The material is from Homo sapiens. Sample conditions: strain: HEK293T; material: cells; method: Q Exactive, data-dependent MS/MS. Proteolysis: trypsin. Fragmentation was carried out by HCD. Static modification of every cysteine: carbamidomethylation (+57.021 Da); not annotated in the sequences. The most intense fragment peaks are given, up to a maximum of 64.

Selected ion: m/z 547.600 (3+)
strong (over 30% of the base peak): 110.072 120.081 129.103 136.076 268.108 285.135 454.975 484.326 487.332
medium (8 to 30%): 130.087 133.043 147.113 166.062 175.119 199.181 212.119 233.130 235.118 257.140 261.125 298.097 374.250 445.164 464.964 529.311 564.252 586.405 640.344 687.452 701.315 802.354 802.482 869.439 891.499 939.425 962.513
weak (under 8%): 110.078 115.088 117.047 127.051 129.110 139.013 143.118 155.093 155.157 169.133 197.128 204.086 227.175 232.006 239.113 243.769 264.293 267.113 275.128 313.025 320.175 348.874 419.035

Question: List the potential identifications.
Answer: FHCPHCDTVIARK
Confidence: confident

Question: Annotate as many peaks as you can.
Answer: H immonium at 110.072 | F immonium at 120.081 | y1-H2O at 129.103 | y1-NH3 at 130.087 | C(cam) immonium at 133.043 | y1 at 147.113 | a2 at 257.140 | b2 at 285.135 | y3 at 374.250 | b3 at 445.164 | y4 at 487.332 | y5 at 586.405 | y6 at 687.452 | y7 at 802.482 | y8 at 962.513

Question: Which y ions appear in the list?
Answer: y1, y3, y4, y5, y6, y7 and y8.